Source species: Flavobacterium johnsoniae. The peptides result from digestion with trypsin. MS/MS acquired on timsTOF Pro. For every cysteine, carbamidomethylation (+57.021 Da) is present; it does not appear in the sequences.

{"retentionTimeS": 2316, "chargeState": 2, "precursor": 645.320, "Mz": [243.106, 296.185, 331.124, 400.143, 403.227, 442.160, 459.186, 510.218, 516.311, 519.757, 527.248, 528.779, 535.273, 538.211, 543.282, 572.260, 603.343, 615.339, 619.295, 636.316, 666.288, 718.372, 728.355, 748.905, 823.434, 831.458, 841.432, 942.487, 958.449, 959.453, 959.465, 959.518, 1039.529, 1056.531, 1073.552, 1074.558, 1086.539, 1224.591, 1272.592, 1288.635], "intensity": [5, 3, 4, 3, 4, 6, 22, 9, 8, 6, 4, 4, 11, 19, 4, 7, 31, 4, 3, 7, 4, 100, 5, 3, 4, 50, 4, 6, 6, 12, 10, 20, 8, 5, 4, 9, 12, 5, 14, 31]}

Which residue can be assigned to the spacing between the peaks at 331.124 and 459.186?
Measured gap 128.062 versus residue mass 128.059: a match to glutamine (Q).

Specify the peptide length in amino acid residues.
11 residues long.

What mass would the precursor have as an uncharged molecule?
A neutral mass of 1288.625 Da follows from (m/z − 1.00728) × 2.

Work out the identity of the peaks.
403.227  y3
516.311  y4
603.343  y5
718.372  y6
831.458  y7
959.518  y8
1073.552  y9
331.124  b3
459.186  b4
572.260  b5
942.487  y8-17
1056.531  y9-17
528.779  y9-17^2
442.160  b4-17
636.316  parent-18^2
243.106  NQ internal

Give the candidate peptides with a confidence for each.
SENQIDSLEVR
P(correct): 0.99
Other candidates: n/a

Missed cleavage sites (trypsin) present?
It has none.

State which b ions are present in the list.
b3, b4 and b5.